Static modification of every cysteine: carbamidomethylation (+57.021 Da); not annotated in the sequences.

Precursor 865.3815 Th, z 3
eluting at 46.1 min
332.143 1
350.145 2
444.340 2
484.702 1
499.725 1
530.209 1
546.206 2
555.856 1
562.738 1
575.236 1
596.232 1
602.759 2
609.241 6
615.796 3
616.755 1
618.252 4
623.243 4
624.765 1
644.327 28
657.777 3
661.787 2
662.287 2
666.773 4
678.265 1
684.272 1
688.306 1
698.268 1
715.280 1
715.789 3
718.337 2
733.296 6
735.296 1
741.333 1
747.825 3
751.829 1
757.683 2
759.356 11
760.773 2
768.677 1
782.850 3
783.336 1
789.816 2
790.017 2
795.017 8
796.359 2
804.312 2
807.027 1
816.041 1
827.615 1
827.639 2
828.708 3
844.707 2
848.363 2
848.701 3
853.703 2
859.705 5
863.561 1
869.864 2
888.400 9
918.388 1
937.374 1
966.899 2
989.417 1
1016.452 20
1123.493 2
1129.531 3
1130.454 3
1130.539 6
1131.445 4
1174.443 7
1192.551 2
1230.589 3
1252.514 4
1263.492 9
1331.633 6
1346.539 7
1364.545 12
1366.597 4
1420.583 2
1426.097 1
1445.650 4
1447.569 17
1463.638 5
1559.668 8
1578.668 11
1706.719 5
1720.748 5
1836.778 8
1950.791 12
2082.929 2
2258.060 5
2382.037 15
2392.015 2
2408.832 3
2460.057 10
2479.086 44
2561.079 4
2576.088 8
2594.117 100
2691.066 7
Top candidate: DPHYHHGSCTATTLQEDPWWR
Chance of being right: 99%
Competing matches: none
Bonds covered: 11 of 20
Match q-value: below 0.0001
Precursor neutral mass: 2593.123 Da
Stretches of unproven order: Y4-C9, T10-A11, P18-R21
Fragment ions: int. HHG at 332.143; b(3) at 350.145; y(7)-H2O 2+ at 499.725; b(9) 2+ at 546.206; y(9) 2+ at 615.796; b(11)-H2O 2+ at 623.243; y(4) at 644.327; b(13) 2+ at 733.296; y(5) at 759.356; precursor-NH3 3+ at 859.705; y(6) at 888.400; b(16) 2+ at 918.388; b(17)-H2O 2+ at 966.899; y(7) at 1016.452; y(8) at 1129.531; b(10)-H2O at 1174.443; y(9) at 1230.589; b(11) at 1263.492; y(10) at 1331.633; b(12)-H2O at 1346.539; b(12) at 1364.545; b(13)-H2O at 1447.569; b(14) at 1578.668; b(15) at 1706.719; b(17) at 1950.791; y(19) at 2382.037; y(20) at 2479.086; precursor at 2594.117

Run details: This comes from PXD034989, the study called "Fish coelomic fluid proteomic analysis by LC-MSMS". Digested with trypsin. Instrument for these spectra: timsTOF Pro.